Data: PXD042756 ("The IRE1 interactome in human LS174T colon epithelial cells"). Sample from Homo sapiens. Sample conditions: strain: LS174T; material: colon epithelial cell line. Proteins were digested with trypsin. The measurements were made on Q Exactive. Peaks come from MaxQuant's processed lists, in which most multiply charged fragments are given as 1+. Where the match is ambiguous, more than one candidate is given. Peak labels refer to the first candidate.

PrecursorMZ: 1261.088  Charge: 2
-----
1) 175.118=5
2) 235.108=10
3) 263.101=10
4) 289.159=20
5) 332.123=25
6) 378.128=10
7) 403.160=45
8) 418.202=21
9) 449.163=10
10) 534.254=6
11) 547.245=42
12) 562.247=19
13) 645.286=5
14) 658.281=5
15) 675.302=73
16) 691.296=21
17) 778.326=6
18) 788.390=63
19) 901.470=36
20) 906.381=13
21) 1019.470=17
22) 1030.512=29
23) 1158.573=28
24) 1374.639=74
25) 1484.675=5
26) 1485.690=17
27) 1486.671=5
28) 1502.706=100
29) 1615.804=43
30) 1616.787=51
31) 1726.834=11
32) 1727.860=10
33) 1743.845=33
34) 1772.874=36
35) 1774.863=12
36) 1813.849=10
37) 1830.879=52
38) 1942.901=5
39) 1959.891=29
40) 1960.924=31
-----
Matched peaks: 175.118: y1 | 235.108: a2 | 263.101: b2 | 289.159: y2 | 378.128: b3 | 418.202: y3 | 449.163: b4 | 534.254: a5 | 547.245: y4 | 562.247: b5 | 658.281: y5-17 | 675.302: y5 | 691.296: b6 | 778.326: b7 | 788.390: y6 | 901.470: y7 | 906.381: b8 | 1019.470: b9 | 1030.512: y8 | 1158.573: y9 | 1374.639: y11 | 1484.675: y12-18 | 1485.690: y12-17 | 1502.706: y12 | 1615.804: y13 | 1726.834: y14-17 | 1743.845: y14 | 1813.849: y15-17 | 1830.879: y15 | 1942.901: y16-17 | 1959.891: y16
Peptide: DFS[+27.9949]ALESQLQDTQELLQEENR [possible]
Measured neutral mass: 2520.161 Da